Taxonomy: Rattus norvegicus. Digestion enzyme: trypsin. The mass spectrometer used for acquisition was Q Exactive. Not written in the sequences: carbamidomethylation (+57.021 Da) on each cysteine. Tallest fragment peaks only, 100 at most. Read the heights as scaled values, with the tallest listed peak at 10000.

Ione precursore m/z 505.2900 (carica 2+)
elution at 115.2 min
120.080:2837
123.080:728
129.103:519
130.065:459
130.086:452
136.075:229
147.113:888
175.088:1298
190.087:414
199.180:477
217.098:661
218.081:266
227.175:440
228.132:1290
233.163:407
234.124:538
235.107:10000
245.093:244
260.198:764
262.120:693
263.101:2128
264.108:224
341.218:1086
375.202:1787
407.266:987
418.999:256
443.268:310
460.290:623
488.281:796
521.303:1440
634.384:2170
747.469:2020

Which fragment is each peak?
ion	m/z
a2	235.107
immonium F	120.080
y5	634.384
b2	263.101
y6	747.469
int LNF	375.202
y4	521.303
int LN	228.132
int LLN	341.218
y3	407.266
y1	147.113
int FLLN	488.281
y2	260.198
y1-H2O	129.103
int LL-CO	199.180
y1-NH3	130.086
int LL	227.175
b2-H2O	245.093

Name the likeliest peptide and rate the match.
DFLLNFLK
Reliability: firm
Competing matches: nothing close